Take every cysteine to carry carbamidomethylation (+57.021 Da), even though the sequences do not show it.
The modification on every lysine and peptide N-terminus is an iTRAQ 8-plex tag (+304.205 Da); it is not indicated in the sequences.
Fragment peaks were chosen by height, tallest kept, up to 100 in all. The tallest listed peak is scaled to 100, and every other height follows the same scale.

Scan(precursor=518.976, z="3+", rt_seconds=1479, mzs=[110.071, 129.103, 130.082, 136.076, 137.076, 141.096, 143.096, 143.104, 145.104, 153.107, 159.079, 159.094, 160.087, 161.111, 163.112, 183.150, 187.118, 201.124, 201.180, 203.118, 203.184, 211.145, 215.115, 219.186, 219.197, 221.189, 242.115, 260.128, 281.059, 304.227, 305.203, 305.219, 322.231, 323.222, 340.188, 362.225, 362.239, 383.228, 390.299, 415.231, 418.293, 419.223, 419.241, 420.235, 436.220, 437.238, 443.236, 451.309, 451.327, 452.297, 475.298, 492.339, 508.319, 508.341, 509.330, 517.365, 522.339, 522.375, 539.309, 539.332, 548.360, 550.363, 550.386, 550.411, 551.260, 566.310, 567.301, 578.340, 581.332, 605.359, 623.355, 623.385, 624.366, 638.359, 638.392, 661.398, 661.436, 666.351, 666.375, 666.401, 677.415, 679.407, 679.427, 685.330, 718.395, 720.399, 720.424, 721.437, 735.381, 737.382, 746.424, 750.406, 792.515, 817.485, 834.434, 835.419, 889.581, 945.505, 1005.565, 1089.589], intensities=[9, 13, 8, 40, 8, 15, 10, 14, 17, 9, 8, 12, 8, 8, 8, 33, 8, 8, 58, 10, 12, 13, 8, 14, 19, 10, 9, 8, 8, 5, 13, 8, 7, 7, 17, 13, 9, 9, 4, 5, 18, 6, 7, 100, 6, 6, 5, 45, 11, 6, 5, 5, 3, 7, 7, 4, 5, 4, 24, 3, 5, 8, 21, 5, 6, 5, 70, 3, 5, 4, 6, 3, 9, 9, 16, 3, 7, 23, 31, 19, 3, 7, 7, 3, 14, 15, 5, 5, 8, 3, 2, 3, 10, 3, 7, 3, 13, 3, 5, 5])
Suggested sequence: DFVPIEVK
Reliability: 99%
PTMs: only the fixed ones | Backbone bonds with an ion: 7 of 7 | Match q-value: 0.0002 | Protein: Phytanoyl-CoA dioxygenase (Ahy_B04g070811, A0A444ZJ21) | Location: 217-224 | Order not shown by the fragments: none
Peak annotations: int. PIE 340.188, b(1) 420.235, y(1) 451.327, a(2) 539.309, y(2) 550.386, b(2) 567.301, a(3) 638.392, y(3)-H2O 661.436, b(3) 666.375, y(3) 679.427, y(4) 792.515, y(5) 889.581, b(6) 1005.565

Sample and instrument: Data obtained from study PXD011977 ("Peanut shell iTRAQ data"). Sample: Arachis hypogaea. Recorded for this sample: run type: fraction series; material: shell; extract: high-pH reversed-phase peptide fraction; itraq channels: mixed treatment conditions. Proteins were digested with trypsin. The experiment used TripleTOF 5600 as its mass spectrometer.